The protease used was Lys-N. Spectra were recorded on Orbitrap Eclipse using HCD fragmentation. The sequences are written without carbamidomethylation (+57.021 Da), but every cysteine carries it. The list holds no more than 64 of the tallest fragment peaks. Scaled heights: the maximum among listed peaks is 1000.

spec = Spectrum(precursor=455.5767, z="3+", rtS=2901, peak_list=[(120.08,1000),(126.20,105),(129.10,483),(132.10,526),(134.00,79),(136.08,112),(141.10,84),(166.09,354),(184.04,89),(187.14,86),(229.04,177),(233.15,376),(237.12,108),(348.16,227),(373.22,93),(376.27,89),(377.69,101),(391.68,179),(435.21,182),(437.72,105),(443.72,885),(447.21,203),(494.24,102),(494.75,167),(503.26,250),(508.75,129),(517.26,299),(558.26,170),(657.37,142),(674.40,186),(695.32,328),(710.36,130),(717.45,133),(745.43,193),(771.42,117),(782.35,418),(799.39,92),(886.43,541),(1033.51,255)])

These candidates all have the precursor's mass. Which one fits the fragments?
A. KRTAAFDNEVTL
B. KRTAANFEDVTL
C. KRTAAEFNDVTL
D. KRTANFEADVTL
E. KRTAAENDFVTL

Which one? E, KRTAAENDFVTL.

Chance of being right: 0.99
Fragment assignments: 120.08 is imm. F; 443.72 is b8++; 886.43 is b8; 132.10 is y1; 233.15 is y2; 517.26 is b9++; 1033.51 is b9; 435.21 is b8-NH3++; 657.37 is b6; 508.75 is b9-NH3++; 771.42 is b7; 377.69 is b7-NH3++